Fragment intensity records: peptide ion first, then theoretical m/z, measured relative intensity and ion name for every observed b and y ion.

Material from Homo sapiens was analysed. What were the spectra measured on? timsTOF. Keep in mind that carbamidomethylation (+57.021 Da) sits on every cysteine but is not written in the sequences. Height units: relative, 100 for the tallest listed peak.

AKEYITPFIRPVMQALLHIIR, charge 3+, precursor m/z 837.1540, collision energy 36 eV
m/z = 492.245; i = 64; label = b4
m/z = 538.346; i = 45; label = y4
m/z = 605.329; i = 59; label = b5
m/z = 610.345; i = 100; label = b10++
m/z = 706.377; i = 63; label = b6
m/z = 773.926; i = 39; label = b13++
m/z = 780.482; i = 65; label = y13++
m/z = 803.430; i = 99; label = b7
m/z = 902.543; i = 68; label = y15++
m/z = 953.066; i = 64; label = y16++
m/z = 1009.608; i = 96; label = y17++
m/z = 1091.140; i = 66; label = y18++
m/z = 1155.661; i = 76; label = y19++
m/z = 1168.172; i = 95; label = b20++

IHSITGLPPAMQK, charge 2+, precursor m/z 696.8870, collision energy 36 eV
m/z = 251.150; i = 100; label = b2
m/z = 338.182; i = 98; label = b3
m/z = 552.314; i = 51; label = b5
m/z = 609.336; i = 80; label = b6
m/z = 671.354; i = 58; label = y6
m/z = 722.420; i = 88; label = b7
m/z = 819.472; i = 46; label = b8
m/z = 841.460; i = 43; label = y8
m/z = 942.508; i = 70; label = y9
m/z = 987.562; i = 69; label = b10
m/z = 1055.592; i = 54; label = y10
m/z = 1142.624; i = 43; label = y11

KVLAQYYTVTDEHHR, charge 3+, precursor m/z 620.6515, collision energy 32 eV
m/z = 289.643; i = 41; label = y4++
m/z = 312.178; i = 49; label = y2
m/z = 347.157; i = 33; label = y5++
m/z = 397.681; i = 50; label = y6++
m/z = 412.292; i = 39; label = b4
m/z = 449.237; i = 64; label = y3
m/z = 484.266; i = 39; label = b8++
m/z = 540.350; i = 41; label = b5
m/z = 578.279; i = 32; label = y4
m/z = 579.270; i = 26; label = y9++
m/z = 584.324; i = 34; label = b10++
m/z = 660.802; i = 31; label = y10++
m/z = 693.306; i = 37; label = y5
m/z = 703.414; i = 39; label = b6
m/z = 706.359; i = 4; label = b12++
m/z = 724.831; i = 38; label = y11++
m/z = 760.350; i = 42; label = y12++
m/z = 794.354; i = 100; label = y6
m/z = 816.892; i = 38; label = y13++
m/z = 866.426; i = 54; label = y14++
m/z = 866.477; i = 18; label = b7
m/z = 893.422; i = 65; label = y7
m/z = 967.525; i = 47; label = b8
m/z = 994.470; i = 58; label = y8
m/z = 1066.593; i = 31; label = b9
m/z = 1157.533; i = 30; label = y9
m/z = 1320.597; i = 8; label = y10
m/z = 1411.710; i = 27; label = b12
m/z = 1448.655; i = 35; label = y11

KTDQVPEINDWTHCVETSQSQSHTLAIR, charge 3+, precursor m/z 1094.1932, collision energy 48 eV
m/z = 572.304; i = 100; label = b5
m/z = 710.431; i = 54; label = y6
m/z = 798.399; i = 24; label = b7
m/z = 911.483; i = 51; label = b8
m/z = 912.423; i = 19; label = b15++
m/z = 925.521; i = 47; label = y8
m/z = 976.944; i = 72; label = b16++
m/z = 1025.526; i = 19; label = b9
m/z = 1071.013; i = 37; label = y18++
m/z = 1140.612; i = 66; label = y10
m/z = 1227.644; i = 41; label = y11
m/z = 1306.612; i = 47; label = y22++
m/z = 1355.138; i = 29; label = y23++
m/z = 1457.734; i = 53; label = y13

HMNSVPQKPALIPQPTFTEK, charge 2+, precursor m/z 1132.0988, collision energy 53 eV
m/z = 377.203; i = 76; label = y3
m/z = 470.182; i = 82; label = b4
m/z = 569.250; i = 100; label = b5
m/z = 722.372; i = 22; label = y6
m/z = 794.361; i = 83; label = b7

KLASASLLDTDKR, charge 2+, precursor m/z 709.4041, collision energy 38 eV
m/z = 303.214; i = 100; label = y2
m/z = 400.255; i = 100; label = b4
m/z = 418.241; i = 69; label = y3
m/z = 471.293; i = 71; label = b5
m/z = 519.289; i = 87; label = y4
m/z = 558.325; i = 94; label = b6
m/z = 634.315; i = 68; label = y5
m/z = 747.400; i = 68; label = y6
m/z = 860.484; i = 31; label = y7
m/z = 899.520; i = 74; label = b9
m/z = 947.516; i = 96; label = y8
m/z = 1000.567; i = 52; label = b10
m/z = 1018.553; i = 32; label = y9
m/z = 1105.585; i = 32; label = y10
m/z = 1115.594; i = 62; label = b11
m/z = 1176.622; i = 38; label = y11
m/z = 1289.706; i = 45; label = y12

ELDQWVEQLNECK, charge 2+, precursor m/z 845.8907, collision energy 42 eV
m/z = 243.134; i = 34; label = b2
m/z = 307.143; i = 48; label = y2
m/z = 358.161; i = 36; label = b3
m/z = 436.186; i = 65; label = y3
m/z = 486.219; i = 81; label = b4
m/z = 550.229; i = 60; label = y4
m/z = 663.313; i = 74; label = y5
m/z = 672.299; i = 31; label = b5
m/z = 771.367; i = 53; label = b6
m/z = 791.372; i = 74; label = y6
m/z = 900.410; i = 12; label = b7
m/z = 920.414; i = 100; label = y7
m/z = 1019.483; i = 40; label = y8
m/z = 1141.552; i = 16; label = b9
m/z = 1205.562; i = 27; label = y9
m/z = 1448.647; i = 22; label = y11

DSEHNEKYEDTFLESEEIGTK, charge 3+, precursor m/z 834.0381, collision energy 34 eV
m/z = 674.768; i = 100; label = b11++
m/z = 748.302; i = 97; label = b12++
m/z = 763.383; i = 53; label = y7
m/z = 804.844; i = 79; label = b13++
m/z = 869.366; i = 88; label = b14++
m/z = 892.426; i = 71; label = y8
m/z = 1005.510; i = 28; label = y9
m/z = 1152.578; i = 27; label = y10